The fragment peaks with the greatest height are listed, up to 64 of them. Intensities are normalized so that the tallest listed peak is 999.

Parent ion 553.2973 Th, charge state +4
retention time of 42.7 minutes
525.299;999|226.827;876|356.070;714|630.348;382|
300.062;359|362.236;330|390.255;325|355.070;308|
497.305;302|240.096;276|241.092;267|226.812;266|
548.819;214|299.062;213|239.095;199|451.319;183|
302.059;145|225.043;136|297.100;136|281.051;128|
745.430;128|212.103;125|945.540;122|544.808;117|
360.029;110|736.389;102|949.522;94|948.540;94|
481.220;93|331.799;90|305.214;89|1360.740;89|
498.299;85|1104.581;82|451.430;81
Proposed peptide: [TMTpro]-GYPNSQYTTDATK[TMTpro]R, near certain
Mods: a TMTpro tag on the N-terminus and a TMTpro tag on K13; Monoisotopic mass: 2209.1624 Da; Mass error: -1.1 ppm; Explained intensity: 34%; Backbone bonds with an ion: 7 of 13; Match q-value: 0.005; Order not shown by the fragments: P3-N4, S5-Q6, T9-D10, A11-R14
Marked peaks:
525.299: b2
630.348: y8++
362.236: b1
390.255: y4++
497.305: a2
548.819: y7++
736.389: b4
305.214: whole tag
498.299: y6++

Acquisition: The protein sample was treated with trypsin for digestion. Note that the instrument was Orbitrap Fusion Lumos.